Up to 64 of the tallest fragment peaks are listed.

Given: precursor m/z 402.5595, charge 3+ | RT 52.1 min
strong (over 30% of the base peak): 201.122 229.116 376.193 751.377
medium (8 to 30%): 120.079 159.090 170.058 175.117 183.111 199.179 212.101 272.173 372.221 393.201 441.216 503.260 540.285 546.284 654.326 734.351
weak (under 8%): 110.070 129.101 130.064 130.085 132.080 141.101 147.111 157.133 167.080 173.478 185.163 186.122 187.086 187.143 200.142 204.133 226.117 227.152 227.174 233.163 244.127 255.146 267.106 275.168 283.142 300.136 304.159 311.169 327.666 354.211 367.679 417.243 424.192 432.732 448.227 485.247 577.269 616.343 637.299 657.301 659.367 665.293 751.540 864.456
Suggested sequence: IDIIPNVHER
Match confidence: 0.99
Elemental formula: C53H88N16O16
Calculated monoisotopic mass: 1204.6564 Da
Precursor mass error: +0.2 ppm
Bond coverage: 8 of 9
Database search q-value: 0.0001
Neutral mass: 1204.657 Da
Assignments:
* 751.377 = y6
* 201.122 = a2
* 376.193 = y6(2+)
* 229.116 = b2
* 654.326 = y5
* 175.117 = y1
* 540.285 = y4
* 441.216 = y3
* 199.179 = int II-28
* 212.101 = int PN
* 734.351 = y6-17
* 304.159 = y2
* 864.456 = y7
* 311.169 = int PNV
* 577.269 = int PNVHE
* 424.192 = y3-17
* 637.299 = y5-17
* 327.666 = y5(2+)
* 110.070 = H immonium
* 448.227 = int PNVH
* 367.679 = y6-17(2+)
* 227.174 = int II
* 432.732 = y7(2+)
* 267.106 = int HE

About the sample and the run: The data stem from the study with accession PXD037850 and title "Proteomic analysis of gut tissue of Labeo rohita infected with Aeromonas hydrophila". Species: Labeo rohita. Recorded for this sample: material: intestine tissue; treatment: vehicle (PBS injection); time: 48 hours post infection. The peptides result from digestion with trypsin. Fragmentation by HCD; spectra measured on Orbitrap Fusion.